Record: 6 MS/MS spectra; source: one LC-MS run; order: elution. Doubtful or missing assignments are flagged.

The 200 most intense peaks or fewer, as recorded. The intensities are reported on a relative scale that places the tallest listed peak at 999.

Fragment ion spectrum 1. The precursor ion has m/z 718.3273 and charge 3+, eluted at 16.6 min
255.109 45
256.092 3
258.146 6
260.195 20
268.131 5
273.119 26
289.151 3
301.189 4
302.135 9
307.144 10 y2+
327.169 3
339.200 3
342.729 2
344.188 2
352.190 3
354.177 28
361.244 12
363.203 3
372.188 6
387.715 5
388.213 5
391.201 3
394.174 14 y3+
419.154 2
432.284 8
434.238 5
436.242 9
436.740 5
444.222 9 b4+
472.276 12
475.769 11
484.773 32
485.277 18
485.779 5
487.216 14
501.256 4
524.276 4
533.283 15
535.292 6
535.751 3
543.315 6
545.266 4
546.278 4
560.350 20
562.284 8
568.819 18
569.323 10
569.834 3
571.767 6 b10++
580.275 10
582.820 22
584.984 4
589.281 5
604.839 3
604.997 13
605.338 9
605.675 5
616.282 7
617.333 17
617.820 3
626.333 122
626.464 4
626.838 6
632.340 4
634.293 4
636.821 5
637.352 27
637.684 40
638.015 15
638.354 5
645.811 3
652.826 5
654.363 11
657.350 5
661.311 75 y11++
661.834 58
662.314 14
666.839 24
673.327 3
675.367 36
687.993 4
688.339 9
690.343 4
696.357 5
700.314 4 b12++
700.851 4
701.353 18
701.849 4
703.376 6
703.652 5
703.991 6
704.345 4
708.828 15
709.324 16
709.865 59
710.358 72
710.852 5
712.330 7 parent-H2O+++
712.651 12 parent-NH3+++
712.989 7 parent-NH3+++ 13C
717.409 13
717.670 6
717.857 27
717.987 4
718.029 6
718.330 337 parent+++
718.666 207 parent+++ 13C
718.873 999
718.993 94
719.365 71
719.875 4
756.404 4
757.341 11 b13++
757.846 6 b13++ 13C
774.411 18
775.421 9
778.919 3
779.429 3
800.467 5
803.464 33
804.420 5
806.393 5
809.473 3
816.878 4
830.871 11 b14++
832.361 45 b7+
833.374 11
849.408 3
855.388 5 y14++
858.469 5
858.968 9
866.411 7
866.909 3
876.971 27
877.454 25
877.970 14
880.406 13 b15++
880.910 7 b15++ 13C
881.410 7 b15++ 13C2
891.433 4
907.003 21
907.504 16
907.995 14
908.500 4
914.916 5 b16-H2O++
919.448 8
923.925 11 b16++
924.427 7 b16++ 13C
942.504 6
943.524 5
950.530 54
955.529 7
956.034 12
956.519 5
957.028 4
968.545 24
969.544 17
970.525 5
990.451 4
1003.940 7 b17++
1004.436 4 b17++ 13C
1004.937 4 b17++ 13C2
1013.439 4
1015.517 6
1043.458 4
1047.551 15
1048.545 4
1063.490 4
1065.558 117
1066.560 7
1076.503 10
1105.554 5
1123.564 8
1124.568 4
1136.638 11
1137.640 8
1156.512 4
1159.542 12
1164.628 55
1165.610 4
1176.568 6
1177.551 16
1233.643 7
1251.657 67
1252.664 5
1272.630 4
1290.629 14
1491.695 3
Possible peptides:
* TRADC(cam)IN(deam)GPRPC(cam)NFVSC(cam)K (very likely)
Mods: carbamidomethylation on C5, deamidation on N7, carbamidomethylation on C12 and carbamidomethylation on C17
Bonds covered: 9 of 17
Observed mass: 2151.960 Da

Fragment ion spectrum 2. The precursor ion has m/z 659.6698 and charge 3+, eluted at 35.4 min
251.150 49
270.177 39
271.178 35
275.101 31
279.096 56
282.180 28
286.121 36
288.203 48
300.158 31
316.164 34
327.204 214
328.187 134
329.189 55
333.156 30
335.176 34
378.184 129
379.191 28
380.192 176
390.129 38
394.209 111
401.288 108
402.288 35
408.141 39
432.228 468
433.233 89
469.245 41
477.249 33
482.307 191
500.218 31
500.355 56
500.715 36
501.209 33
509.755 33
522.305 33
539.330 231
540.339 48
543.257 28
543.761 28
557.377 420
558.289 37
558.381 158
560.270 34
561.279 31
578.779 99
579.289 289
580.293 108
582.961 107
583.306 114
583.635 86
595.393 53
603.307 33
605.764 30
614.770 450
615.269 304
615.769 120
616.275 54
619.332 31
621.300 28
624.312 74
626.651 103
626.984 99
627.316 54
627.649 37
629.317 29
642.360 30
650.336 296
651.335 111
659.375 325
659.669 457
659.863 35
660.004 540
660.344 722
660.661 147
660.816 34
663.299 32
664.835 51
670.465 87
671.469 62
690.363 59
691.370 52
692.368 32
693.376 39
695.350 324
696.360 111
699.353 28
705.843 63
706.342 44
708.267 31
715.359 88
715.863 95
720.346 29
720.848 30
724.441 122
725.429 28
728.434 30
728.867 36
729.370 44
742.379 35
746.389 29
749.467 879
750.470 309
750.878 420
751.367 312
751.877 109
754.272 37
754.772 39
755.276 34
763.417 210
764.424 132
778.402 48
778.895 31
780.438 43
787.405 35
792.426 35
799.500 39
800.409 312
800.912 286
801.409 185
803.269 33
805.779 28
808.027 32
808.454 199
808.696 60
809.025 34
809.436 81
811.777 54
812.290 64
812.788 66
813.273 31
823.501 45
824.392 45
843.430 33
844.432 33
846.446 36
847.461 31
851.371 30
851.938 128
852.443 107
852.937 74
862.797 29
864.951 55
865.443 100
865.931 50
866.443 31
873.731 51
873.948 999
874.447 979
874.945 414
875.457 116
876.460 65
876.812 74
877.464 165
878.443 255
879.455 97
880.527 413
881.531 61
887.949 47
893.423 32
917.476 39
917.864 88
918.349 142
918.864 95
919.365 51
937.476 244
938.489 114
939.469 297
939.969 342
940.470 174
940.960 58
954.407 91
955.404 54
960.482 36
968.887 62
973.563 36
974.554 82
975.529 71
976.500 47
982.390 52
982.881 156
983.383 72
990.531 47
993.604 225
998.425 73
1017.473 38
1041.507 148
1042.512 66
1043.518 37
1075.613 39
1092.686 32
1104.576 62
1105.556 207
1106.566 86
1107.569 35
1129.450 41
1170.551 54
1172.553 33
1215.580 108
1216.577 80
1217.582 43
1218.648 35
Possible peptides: no peptide assigned
Observed mass: 1975.988 Da

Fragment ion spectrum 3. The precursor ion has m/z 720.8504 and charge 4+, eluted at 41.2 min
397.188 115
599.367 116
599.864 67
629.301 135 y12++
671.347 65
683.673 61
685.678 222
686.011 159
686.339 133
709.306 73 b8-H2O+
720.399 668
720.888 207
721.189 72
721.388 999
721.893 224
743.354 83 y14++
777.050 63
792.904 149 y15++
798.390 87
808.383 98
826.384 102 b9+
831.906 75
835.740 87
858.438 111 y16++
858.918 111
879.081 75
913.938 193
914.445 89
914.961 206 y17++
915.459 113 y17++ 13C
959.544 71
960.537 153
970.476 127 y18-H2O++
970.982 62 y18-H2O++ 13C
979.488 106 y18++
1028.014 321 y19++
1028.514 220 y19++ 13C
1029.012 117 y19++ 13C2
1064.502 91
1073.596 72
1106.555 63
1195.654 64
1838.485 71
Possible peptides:
* FGGYTSGGVPELMVIDAPVSHAVVTEIP with a calcium ion in place of two protons (+37.947 Da) (unlocalised) (toss-up)
Observed mass: 2879.372 Da

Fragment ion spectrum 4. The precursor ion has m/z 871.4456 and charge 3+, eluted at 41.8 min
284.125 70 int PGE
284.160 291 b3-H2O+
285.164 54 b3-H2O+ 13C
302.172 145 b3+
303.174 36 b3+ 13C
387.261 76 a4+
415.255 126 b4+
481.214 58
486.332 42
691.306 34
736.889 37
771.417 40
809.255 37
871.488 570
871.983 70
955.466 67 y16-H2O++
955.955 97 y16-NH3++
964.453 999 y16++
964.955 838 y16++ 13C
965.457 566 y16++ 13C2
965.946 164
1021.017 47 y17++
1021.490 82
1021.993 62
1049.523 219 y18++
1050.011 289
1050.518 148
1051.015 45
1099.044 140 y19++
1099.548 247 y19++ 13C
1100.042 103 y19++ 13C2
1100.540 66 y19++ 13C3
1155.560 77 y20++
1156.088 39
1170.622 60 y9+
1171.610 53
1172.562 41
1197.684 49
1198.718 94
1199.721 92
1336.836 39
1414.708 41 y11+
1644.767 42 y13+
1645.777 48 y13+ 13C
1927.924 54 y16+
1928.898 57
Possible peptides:
* TSLIVGLPGETEEDFEMLKEFVK isolated at M+1 (very likely)
Mods: none
Bonds covered: 8 of 22
Observed mass: 2611.315 Da (M+1 peak)

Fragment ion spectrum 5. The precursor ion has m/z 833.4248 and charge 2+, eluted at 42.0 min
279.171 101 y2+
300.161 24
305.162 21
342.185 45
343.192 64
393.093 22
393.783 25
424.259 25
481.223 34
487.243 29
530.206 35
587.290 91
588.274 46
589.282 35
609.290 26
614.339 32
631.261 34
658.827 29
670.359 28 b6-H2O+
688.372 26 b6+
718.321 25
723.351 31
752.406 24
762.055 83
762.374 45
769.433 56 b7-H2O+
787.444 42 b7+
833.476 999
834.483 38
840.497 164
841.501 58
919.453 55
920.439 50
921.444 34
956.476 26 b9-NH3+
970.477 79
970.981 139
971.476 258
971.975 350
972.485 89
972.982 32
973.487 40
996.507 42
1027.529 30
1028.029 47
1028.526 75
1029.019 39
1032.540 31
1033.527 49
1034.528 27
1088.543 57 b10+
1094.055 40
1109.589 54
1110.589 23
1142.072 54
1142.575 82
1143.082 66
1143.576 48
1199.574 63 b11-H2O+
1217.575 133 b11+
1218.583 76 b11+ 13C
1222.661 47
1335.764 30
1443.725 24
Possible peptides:
* MLTQLTVDADEVALF (very likely)
Mods: none
Bonds covered: 5 of 14
Observed mass: 1664.835 Da

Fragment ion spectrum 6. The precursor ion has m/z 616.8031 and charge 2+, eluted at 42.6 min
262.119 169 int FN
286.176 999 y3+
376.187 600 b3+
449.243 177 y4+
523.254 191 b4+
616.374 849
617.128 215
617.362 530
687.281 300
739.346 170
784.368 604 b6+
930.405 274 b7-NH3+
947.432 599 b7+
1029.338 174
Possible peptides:
* FIDFFNYPVA (very likely)
Mods: none
Bonds covered: 4 of 9
Observed mass: 1231.592 Da

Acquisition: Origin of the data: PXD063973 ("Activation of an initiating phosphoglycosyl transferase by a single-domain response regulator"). The analysed material came from Myxococcus xanthus DK 1622. The study asks how the phosphorylated single-domain response regulator EpsW activates exopolysaccharide biosynthesis in Myxococcus xanthus. It compares whole-cell proteomes of an epsW deletion mutant and wild type, and uses MiniTurbo proximity labelling (mTurbo-EpsW versus an sfGFP-mTurbo control) in wild type, difE and difD difG mutant backgrounds to find EpsW interaction partners. Recorded for this sample: strain: DK1622 background; material: cells. The protease used was trypsin. Acquired on Orbitrap Exploris 480 with HCD.